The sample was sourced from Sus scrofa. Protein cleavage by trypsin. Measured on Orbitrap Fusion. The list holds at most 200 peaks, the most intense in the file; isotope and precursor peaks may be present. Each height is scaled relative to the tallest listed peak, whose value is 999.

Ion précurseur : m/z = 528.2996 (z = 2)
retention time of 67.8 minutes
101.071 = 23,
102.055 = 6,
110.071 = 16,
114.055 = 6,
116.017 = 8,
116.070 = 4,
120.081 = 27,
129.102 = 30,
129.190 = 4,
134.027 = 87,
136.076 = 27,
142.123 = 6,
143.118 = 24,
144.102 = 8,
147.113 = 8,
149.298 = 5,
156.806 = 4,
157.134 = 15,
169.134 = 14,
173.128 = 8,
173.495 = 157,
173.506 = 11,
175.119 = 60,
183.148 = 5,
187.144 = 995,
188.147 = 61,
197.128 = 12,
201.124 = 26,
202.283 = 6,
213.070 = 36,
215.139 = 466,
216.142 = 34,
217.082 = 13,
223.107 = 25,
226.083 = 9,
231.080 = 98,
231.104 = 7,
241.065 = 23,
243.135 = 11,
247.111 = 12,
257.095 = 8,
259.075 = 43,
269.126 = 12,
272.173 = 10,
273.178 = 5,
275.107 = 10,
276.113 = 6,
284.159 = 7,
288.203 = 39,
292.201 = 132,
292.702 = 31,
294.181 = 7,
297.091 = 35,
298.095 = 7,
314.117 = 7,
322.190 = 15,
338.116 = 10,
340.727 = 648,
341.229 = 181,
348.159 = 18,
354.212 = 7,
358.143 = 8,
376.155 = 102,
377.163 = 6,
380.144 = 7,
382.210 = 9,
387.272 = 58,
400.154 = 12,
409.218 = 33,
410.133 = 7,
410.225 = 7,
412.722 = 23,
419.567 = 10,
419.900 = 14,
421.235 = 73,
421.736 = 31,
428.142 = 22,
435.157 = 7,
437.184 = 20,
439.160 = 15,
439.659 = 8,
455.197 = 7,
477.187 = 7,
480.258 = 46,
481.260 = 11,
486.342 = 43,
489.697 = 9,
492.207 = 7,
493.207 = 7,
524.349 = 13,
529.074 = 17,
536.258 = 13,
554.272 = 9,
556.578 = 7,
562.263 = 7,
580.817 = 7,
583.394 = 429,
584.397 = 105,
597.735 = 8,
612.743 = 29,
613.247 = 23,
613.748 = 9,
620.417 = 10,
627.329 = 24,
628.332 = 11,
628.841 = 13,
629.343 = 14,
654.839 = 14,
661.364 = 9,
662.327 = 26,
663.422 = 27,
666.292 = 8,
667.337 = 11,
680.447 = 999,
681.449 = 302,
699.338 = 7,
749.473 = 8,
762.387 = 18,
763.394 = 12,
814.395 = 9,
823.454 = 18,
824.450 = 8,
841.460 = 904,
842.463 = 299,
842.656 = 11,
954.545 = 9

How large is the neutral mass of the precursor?
Computed: 1054.585 Da. Method: (m/z − 1.00728) × 2.

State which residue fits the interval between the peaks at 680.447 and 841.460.
The peaks are 161.013 apart, matching cysteine (C) with carboxymethylation with residue mass 161.015.

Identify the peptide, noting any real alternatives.
* TLC(+58.01)PPVVLR, secure, 99%

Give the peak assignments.
| m/z | ion |
|---|---|
| 175.119 | y1+ |
| 187.144 | a2+ |
| 188.147 | a2+ 13C |
| 197.128 | b2-H2O+ |
| 215.139 | b2+ |
| 216.142 | b2+ 13C |
| 231.080 | int C(+58.01)P-CO |
| 247.111 | int LC(+58.01)-CO |
| 259.075 | int C(+58.01)P |
| 275.107 | int LC(+58.01) |
| 288.203 | y2+ |
| 292.201 | y5++ |
| 292.702 | y5++ 13C |
| 294.181 | int PPV |
| 340.727 | y6++ |
| 341.229 | y6++ 13C |
| 348.159 | a3+ |
| 358.143 | b3-H2O+ |
| 376.155 | b3+ |
| 387.272 | y3+ |
| 412.722 | y7-NH3++ |
| 421.235 | y7++ |
| 421.736 | y7++ 13C |
| 455.197 | b4-H2O+ |
| 486.342 | y4+ |
| 583.394 | y5+ |
| 584.397 | y5+ 13C |
| 663.422 | y6-NH3+ |
| 680.447 | y6+ |
| 681.449 | y6+ 13C |
| 841.460 | y7+ |
| 842.463 | y7+ 13C |
| 954.545 | y8+ |